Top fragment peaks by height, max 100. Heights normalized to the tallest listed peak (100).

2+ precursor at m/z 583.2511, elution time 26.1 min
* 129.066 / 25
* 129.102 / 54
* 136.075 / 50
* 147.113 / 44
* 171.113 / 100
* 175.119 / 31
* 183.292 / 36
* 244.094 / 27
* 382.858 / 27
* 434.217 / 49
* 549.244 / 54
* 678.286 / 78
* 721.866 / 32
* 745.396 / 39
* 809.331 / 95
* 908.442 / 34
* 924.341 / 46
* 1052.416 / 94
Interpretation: LGADMEDVCGR
ID confidence: 99%
Molecular formula: C45H76N14O18S2; Intensity explained: 65%; Bonds covered: 8 of 10; Measured neutral mass: 1164.488 Da
Explained peaks:
175.12,y1
434.22,y4
549.24,y5
678.29,y6
809.33,y7
924.34,y8
1052.42,y10
171.11,b2
129.07,internal-GA
244.09,internal-GAD

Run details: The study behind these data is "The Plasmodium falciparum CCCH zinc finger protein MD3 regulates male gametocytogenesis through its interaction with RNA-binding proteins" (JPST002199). Conditions of this sample: organism: Plasmodium falciparum. The protein sample was treated with trypsin for digestion. Fragmentation | HCD.